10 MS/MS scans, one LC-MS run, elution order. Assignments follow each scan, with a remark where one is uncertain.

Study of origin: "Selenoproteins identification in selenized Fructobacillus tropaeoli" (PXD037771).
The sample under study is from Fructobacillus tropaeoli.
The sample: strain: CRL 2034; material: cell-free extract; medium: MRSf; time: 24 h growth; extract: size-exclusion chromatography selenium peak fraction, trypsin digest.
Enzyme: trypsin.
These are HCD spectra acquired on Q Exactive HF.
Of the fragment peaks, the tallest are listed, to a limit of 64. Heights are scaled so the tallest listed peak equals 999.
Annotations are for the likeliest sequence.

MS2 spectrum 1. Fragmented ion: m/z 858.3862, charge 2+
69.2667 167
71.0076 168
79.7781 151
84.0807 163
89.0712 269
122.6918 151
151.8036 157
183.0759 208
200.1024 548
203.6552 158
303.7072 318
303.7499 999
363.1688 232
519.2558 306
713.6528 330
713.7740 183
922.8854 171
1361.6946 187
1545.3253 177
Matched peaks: {"519.2558": "y4", "200.1024": "b2 +AQ", "363.1688": "b3 +Y", "183.0759": "b2-17", "84.0807": "K-17 immonium"}
ID: AQYEETQSM[Oxidation]IPM[Oxidation]QK, probability 60%

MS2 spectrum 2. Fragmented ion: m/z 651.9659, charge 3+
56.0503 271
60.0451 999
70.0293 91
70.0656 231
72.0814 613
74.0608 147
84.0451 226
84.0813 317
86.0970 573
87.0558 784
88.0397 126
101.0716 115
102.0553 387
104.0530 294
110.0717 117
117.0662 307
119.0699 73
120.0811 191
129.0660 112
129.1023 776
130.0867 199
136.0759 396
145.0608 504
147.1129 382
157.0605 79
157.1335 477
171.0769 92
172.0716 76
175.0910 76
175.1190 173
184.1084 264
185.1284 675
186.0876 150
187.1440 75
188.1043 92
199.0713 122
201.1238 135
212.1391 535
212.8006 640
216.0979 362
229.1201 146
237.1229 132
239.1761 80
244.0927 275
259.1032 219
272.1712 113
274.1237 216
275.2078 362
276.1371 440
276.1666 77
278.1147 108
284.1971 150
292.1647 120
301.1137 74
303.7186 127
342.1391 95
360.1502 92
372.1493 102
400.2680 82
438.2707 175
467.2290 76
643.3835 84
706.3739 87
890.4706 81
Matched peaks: {"147.1129": "y1 +K", "74.0608": "y1(2+)", "275.2078": "y2 +K", "438.2707": "y3 +Y", "145.0608": "b2 +SG", "259.1032": "b3 +N", "360.1502": "b4 +T", "129.1023": "y1-18", "130.0867": "y1-17", "342.1391": "b4-18", "60.0451": "a1", "117.0662": "a2", "467.2290": "int(GFVY)", "72.0814": "V immonium", "84.0451": "E-18 immonium", "84.0813": "K-17 immonium", "87.0558": "N immonium", "102.0553": "E immonium", "120.0811": "F immonium", "136.0759": "Y immonium"}
ID: SGNTYNESSEGSGFVYKK, probability 90%
Precursor error: +0.3 ppm

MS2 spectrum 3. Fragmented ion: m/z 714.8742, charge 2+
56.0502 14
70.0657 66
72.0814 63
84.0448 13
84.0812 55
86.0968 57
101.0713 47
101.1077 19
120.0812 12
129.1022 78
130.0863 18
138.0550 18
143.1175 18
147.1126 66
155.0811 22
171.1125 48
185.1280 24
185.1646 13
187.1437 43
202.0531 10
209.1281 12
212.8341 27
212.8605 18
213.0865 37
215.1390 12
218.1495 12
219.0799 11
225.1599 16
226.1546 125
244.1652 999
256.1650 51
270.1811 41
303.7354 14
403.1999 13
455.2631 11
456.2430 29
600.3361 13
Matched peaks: {"147.1126": "y1 +K", "600.3361": "y5", "185.1280": "b2 +IA", "256.1650": "b3 +A", "403.1999": "b4 +M[Oxidation]", "129.1022": "y1-18", "130.0863": "y1-17", "456.2430": "y8-18(2+)", "70.0657": "P immonium", "84.0448": "Q-17 immonium", "84.0812": "K-17 immonium", "86.0968": "L/I immonium", "101.0713": "Q immonium", "101.1077": "K immonium"}
ID: IAAM[Oxidation]PDLTPDQIK, probability 90%
Precursor error: +0.6 ppm; Protein match: Exopolysaccharide export protein/domain GumC/Wzc1 (GumC) (R53137_KAKDMLNK_00104, A0ABN9YNG7); Taxon: Fructobacillus tropaeoli

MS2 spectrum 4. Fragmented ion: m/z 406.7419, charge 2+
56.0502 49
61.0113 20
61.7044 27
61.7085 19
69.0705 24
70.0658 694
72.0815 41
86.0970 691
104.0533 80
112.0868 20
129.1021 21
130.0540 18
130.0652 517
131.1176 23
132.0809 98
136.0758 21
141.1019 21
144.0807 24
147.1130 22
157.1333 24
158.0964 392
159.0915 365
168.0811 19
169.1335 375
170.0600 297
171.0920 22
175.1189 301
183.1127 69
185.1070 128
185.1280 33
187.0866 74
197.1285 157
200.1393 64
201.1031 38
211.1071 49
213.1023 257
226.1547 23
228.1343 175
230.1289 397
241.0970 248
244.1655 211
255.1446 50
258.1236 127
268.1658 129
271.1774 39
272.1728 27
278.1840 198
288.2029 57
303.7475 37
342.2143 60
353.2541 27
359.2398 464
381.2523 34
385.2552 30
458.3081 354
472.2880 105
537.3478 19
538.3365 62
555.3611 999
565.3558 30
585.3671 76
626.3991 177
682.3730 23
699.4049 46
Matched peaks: {"175.1189": "y1 +R", "288.2029": "y2 +L", "359.2398": "y3 +A", "458.3081": "y4 +V", "555.3611": "y5 +P", "278.1840": "y5(2+)", "626.3991": "y6 +A", "258.1236": "b2 +WA", "271.1774": "y2-17", "342.2143": "y3-17", "538.3365": "y5-17", "230.1289": "a2", "157.1333": "int(AL-28)", "169.1335": "int(PV-28)", "185.1280": "int(AL)", "197.1285": "int(PV)", "268.1658": "int(APV)", "381.2523": "int(PVAL)", "70.0658": "P immonium", "72.0815": "V immonium", "86.0970": "L/I immonium", "112.0868": "R-17 immonium", "159.0915": "W immonium"}
ID: WAPVALR, probability 99%
Precursor error: -1.5 ppm

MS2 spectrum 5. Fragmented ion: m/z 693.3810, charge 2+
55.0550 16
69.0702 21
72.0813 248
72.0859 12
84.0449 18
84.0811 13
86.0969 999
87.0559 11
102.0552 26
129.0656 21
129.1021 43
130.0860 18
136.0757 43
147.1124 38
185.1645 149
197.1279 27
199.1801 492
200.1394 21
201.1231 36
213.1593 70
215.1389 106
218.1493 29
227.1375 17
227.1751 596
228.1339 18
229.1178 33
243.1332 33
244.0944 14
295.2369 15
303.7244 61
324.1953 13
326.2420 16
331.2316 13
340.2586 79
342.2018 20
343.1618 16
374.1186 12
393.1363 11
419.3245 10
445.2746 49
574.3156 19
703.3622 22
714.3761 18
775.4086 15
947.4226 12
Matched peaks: {"147.1124": "y1 +K", "218.1493": "y2 +A", "331.2316": "y3 +L", "445.2746": "y4 +N", "574.3156": "y5 +E", "703.3622": "y6 +E", "947.4226": "y8 +ED", "227.1751": "b2 +IL", "340.2586": "b3 +I", "129.1021": "y1-18", "130.0860": "y1-17", "200.1394": "y2-18", "201.1231": "y2-17", "199.1801": "a2", "185.1645": "int(IV-28)", "213.1593": "int(IV)", "228.1339": "int(NL)", "229.1178": "int(VE)", "244.0944": "int(EN)", "326.2420": "int(LIV)", "342.2018": "int(IVE)", "374.1186": "int(EDE)", "72.0813": "V immonium", "84.0449": "E-18 immonium", "84.0811": "K-17 immonium", "86.0969": "L/I immonium", "87.0559": "N immonium", "102.0552": "E immonium"}
ID: ILIVEDEENLAK, probability 99%
Precursor error: +1.8 ppm; Protein match: OmpR family (FTRO_0060220, A0A3F3H287); Taxon: Fructobacillus tropaeoli

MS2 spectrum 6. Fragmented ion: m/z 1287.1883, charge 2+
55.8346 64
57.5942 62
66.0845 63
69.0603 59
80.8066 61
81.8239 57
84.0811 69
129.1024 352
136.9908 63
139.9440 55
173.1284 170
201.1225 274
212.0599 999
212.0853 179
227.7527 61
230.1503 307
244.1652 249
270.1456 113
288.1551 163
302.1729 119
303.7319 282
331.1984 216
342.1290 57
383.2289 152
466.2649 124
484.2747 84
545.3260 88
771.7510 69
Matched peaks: {"244.1652": "y2 +PK", "331.1984": "y3 +S", "545.3260": "y5 +TI", "201.1225": "b2 +TV", "288.1551": "b3 +S", "129.1024": "y1-18", "270.1456": "b3-18", "383.2289": "b4-18", "484.2747": "b5-18", "173.1284": "a2", "302.1729": "int(SLT)", "84.0811": "K-17 immonium"}
ID: TVSLTKPSGVDSLSDQSVQVTISPK, probability 60%

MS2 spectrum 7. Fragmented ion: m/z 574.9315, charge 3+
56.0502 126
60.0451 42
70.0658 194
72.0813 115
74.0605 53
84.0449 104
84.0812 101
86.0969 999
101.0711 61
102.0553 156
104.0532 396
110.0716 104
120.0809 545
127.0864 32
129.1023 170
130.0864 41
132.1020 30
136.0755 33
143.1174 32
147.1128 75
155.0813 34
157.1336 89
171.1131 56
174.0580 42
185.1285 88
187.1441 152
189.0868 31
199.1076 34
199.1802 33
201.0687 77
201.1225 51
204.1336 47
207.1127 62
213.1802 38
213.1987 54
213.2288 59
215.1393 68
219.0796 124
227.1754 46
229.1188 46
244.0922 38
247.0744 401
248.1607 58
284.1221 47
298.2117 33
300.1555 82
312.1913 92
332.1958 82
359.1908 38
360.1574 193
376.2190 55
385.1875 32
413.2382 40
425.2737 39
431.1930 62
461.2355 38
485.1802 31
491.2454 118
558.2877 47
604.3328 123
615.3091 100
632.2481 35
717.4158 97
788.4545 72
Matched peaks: {"147.1128": "y1 +K", "74.0605": "y1(2+)", "204.1336": "y2 +G", "332.1958": "y4 +GA", "461.2355": "y5 +E", "558.2877": "y6 +P", "615.3091": "y7 +G", "485.1802": "b4", "632.2481": "b5 +F", "129.1023": "y1-18", "130.0864": "y1-17", "60.0451": "a1", "189.0868": "a2", "127.0864": "int(GP-28)", "155.0813": "int(GP)", "201.1225": "int(LS)", "284.1221": "int(EGP)", "70.0658": "P immonium", "84.0449": "E-18 immonium", "84.0812": "K-17 immonium", "86.0969": "L/I immonium", "102.0553": "E immonium", "104.0532": "M immonium", "110.0716": "H immonium", "120.0809": "F immonium"}
ID: SEMHFLSFEGPEGAGK, probability 98%
Precursor error: +0.4 ppm; Protein match: Thymidylate kinase (tmk, A0A3F3HCI9); Taxon: Fructobacillus tropaeoli
Probable co-eluting peptide: MDLALIDQTK/2 at m/z 574.31, with b2 247.0744, y2 248.1607, b3 360.1574, y3 376.2190, b4 431.1930, y4 491.2454, y5 604.3328, y6 717.4158, y7 788.4545

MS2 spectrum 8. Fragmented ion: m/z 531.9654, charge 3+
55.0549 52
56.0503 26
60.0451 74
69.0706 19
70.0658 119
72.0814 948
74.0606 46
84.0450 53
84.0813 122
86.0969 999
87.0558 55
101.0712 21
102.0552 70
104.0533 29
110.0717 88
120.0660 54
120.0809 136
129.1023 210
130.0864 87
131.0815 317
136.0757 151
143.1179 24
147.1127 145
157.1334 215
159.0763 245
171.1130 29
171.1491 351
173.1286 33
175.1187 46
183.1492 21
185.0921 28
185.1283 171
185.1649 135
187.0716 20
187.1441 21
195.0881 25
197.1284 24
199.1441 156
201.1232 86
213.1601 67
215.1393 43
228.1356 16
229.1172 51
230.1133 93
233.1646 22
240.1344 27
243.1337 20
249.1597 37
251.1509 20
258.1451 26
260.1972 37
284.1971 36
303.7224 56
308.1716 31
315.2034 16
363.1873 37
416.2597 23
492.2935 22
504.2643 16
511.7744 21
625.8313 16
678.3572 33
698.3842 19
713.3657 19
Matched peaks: {"147.1127": "y1 +K", "74.0606": "y1(2+)", "363.1873": "y3 +SE", "698.3842": "y13(2+)", "199.1441": "b2 +VV", "129.1023": "y1-18", "130.0864": "y1-17", "258.1451": "y2-18", "171.1491": "a2", "143.1179": "int(LG-28)", "157.1334": "int(LA-28)", "159.0763": "int(DA-28)", "171.1130": "int(LG)", "173.1286": "int(LS-28)", "185.1283": "int(LA)", "185.1649": "int(VL-28)", "187.0716": "int(DA)", "195.0881": "int(GH)", "201.1232": "int(LS)", "213.1601": "int(VL)", "215.1393": "int(EL-28)", "229.1172": "int(LD)", "243.1337": "int(EL)", "251.1509": "int(HL)", "284.1971": "int(VLA)", "308.1716": "int(LGH)", "60.0451": "S immonium", "72.0814": "V immonium", "84.0450": "E-18 immonium", "84.0813": "K-17 immonium", "86.0969": "L/I immonium", "102.0552": "E immonium", "110.0717": "H immonium"}
ID: VVLALGHLDAELSEK, probability 60%

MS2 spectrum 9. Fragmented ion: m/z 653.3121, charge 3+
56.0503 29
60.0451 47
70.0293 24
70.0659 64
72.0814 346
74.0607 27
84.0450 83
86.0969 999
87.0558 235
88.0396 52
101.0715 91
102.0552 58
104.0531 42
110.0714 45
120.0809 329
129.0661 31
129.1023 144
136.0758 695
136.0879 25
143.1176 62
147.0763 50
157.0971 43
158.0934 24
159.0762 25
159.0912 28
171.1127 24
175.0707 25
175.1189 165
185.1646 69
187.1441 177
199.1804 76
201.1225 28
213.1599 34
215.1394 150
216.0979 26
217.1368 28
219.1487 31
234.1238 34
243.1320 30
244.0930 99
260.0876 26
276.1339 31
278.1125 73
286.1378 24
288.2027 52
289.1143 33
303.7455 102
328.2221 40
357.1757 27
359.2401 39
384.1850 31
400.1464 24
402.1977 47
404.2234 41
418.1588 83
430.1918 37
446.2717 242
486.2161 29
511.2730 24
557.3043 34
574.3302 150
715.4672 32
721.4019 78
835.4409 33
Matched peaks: {"175.1189": "y1 +R", "288.2027": "y2 +L", "359.2401": "y3 +A", "446.2717": "y4 +S", "574.3302": "y5 +Q", "721.4019": "y6 +F", "835.4409": "y7 +N", "175.0707": "b2 +SS", "289.1143": "b3 +N", "418.1588": "b4 +E", "158.0934": "y1-17", "557.3043": "y5-17", "400.1464": "b4-18", "60.0451": "a1", "147.0763": "a2", "143.1176": "int(LG-28)", "159.0762": "int(SA)", "171.1127": "int(LG)", "215.1394": "int(EL-28)", "216.0979": "int(QS)", "243.1320": "int(EL)", "244.0930": "int(NE)", "260.0876": "int(GSD)", "276.1339": "int(FQ)", "278.1125": "int(YN)", "286.1378": "int(DGL)", "357.1757": "int(NEL)", "84.0450": "E-18 immonium", "86.0969": "L/I immonium", "87.0558": "N immonium", "88.0396": "D immonium", "101.0715": "Q immonium", "102.0552": "E immonium", "120.0809": "F immonium", "136.0758": "Y immonium"}
ID: SSNELGSDGLYNFQSALR, probability 99%
Precursor error: -1.7 ppm

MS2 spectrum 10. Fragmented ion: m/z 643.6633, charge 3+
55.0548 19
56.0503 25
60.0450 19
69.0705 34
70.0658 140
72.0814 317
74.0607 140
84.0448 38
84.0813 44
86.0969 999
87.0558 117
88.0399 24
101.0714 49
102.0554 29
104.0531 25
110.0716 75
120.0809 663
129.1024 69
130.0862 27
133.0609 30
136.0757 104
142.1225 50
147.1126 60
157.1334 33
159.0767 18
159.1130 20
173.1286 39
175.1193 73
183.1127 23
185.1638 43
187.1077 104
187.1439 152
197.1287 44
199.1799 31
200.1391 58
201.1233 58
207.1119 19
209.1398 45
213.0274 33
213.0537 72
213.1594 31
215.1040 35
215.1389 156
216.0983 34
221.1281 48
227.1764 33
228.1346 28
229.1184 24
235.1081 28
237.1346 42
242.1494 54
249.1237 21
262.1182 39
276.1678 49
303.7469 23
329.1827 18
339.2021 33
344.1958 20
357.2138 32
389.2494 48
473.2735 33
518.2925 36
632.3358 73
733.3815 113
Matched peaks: {"175.1193": "y1 +R", "276.1678": "y2 +T", "389.2494": "y3 +L", "518.2925": "y4 +E", "632.3358": "y5 +N", "733.3815": "y6 +T", "215.1389": "b2 +IT", "197.1287": "b2-18", "344.1958": "b3-18", "187.1439": "a2", "159.0767": "int(GT)", "200.1391": "int(NI-28)", "207.1119": "int(FS-28)", "216.0983": "int(TN)", "221.1281": "int(TF-28)", "228.1346": "int(NI)", "235.1081": "int(FS)", "249.1237": "int(TF)", "262.1182": "int(FN)", "329.1827": "int(NIT)", "60.0450": "S immonium", "74.0607": "T immonium", "84.0448": "E-18 immonium", "86.0969": "L/I immonium", "87.0558": "N immonium", "102.0554": "E immonium", "120.0809": "F immonium"}
ID: ITFSGTNTFNITNELTR, probability 90%
Precursor error: +2.1 ppm; Protein match: Exopolysaccharide export protein/domain GumC/Wzc1 (GumC) (R53137_KAKDMLNK_00104, A0ABN9YNG7); Taxon: Fructobacillus tropaeoli